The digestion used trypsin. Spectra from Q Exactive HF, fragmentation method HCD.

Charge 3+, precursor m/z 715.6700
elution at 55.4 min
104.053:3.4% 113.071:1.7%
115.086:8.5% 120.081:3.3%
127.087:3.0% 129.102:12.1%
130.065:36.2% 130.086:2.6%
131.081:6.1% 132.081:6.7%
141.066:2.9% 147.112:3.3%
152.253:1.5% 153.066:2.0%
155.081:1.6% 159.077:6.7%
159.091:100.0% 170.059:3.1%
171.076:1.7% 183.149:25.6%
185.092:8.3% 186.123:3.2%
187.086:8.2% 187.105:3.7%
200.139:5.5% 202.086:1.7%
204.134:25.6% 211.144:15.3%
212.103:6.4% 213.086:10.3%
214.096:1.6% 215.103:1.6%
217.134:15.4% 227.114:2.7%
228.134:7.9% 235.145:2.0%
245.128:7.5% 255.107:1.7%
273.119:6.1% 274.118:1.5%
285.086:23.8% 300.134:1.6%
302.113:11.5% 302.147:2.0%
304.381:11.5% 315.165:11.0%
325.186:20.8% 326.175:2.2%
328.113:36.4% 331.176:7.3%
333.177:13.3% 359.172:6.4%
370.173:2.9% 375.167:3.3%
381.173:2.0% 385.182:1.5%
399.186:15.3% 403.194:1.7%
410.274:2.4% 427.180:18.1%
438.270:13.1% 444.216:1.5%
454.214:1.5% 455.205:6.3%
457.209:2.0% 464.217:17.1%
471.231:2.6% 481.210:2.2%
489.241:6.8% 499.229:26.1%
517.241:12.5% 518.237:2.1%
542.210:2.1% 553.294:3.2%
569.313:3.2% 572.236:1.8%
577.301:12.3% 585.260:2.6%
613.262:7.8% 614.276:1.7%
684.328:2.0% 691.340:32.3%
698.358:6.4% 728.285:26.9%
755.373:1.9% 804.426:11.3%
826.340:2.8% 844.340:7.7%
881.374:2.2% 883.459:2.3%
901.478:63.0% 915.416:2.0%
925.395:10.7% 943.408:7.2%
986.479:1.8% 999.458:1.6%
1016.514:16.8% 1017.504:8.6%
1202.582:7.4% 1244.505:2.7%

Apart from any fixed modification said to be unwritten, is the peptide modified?
No, none to report.

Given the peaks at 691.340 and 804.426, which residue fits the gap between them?
Gap: 113.086 | Match: leucine or isoleucine (L/I) | Residue mass: 113.084

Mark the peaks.
y1 +K = 147.112 | y2 +G = 204.134 | y3 +E = 333.177 | y4 +M = 464.217 | y5 +L = 577.301 | y6 +N = 691.340 | y7 +L = 804.426 | y8 +P = 901.478 | y9 +D = 1016.514 | y10 +W = 1202.582 | b2 +GT = 159.077 | b4 +GG = 273.119 | b5 +P = 370.173 | b6 +F = 517.241 | b9 +PDD = 844.340 | b10 +V = 943.408 | b12 +WD = 1244.505 | y1-H2O = 129.102 | y1-NH3 = 130.086 | y2-H2O = 186.123 | y2-NH3 = 187.105 | y3-H2O = 315.165 | y8-H2O = 883.459 | b2-H2O = 141.066 | b4-H2O = 255.107 | b6-H2O = 499.229 | b9-H2O = 826.340 | b10-H2O = 925.395 | a2 = 131.081 | a6 = 489.241 | a10 = 915.416 | int(GP-CO) = 127.087 | int(GP) = 155.081 | int(PL-CO) = 183.149 | int(PD-CO) = 185.092 | int(LN-CO) = 200.139 | int(PL) = 211.144 | int(GGP) = 212.103 | int(PD) = 213.086 | int(DV) = 215.103 | int(PF-CO) = 217.134 | int(LN) = 228.134 | int(PF) = 245.128 | int(WD-CO) = 274.118 | int(WD) = 302.113 | int(GPF) = 302.147 | int(PLN) = 325.186 | int(PDD) = 328.113 | int(NLM) = 359.172 | int(PDDV) = 427.180 | int(PLNL) = 438.270 | int(PFPD) = 457.209 | int(PLNLM) = 569.313 | int(PFPDD) = 572.236 | int(PDDVW) = 613.262 | int(PLNLME) = 698.358 | int(PDDVWD) = 728.285 | Imm-M = 104.053 | Imm-F = 120.081 | Imm-W = 159.091

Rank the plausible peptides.
GTGGPFPDDVWDPLNLMEGK (high)

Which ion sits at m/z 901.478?
The signal at m/z 901.478 corresponds to y8, namely the last 8 residues (PLNLMEGK), charge 1+.

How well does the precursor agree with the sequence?
With a calculated m/z of 715.6701, the error comes to -0.1 ppm.

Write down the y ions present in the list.
y1, y2, y3, y4, y5, y6, y7, y8, y9 and y10.